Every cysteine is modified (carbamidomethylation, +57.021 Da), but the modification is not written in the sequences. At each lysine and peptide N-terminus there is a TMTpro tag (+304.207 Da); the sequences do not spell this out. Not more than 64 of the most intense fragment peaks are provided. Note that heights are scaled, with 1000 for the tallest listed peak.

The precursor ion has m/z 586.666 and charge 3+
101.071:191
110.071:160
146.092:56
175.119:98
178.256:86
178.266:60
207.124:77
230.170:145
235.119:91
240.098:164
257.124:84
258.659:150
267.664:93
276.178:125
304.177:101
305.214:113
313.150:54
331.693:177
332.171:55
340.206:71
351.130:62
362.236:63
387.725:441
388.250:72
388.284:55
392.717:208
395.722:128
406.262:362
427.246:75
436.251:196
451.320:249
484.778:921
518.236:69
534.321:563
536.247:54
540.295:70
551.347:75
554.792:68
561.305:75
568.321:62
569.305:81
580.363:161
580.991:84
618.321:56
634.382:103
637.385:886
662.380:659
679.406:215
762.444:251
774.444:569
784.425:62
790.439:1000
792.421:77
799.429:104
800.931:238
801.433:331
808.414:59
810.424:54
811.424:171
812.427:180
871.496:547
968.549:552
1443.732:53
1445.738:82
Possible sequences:
* TQQQPPHGEK (confidence 0.99)
PTMs: only the fixed ones | Calculated mass: 1756.9717 Da | Cleavages seen: 9 of 9 | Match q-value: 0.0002 | From protein: Valine--tRNA ligase (Vars1, Q9Z1Q9) | Organism: Mus musculus | Measured neutral mass: 1756.976 Da | Residues the ladder does not order: none
Matched peaks:
- imm Q, 101.071
- imm H, 110.071
- int PH-28, 207.124
- int PH, 235.119
- int QQ, 257.124
- intact tag, 305.214
- int PPH, 332.171
- y4^2, 387.725
- b1, 406.262
- y5-18^2, 427.246
- y5^2, 436.251
- y1, 451.320
- y6^2, 484.778
- int PPHGE, 518.236
- b2, 534.321
- y7-17^2, 540.295
- b7^2, 561.305
- y2, 580.363
- p-17^3, 580.991
- a3, 634.382
- y3, 637.385
- b3, 662.380
- a4, 762.444
- y4, 774.444
- b4, 790.439
- y5, 871.496
- y6, 968.549

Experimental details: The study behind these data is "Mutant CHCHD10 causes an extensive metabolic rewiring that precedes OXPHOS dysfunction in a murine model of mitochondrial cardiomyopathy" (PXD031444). The specimen is from Mus musculus. Sample details: material: heart. Enzymatic digestion was performed using trypsin. Fragmentation: HCD; instrument: Orbitrap Fusion Lumos.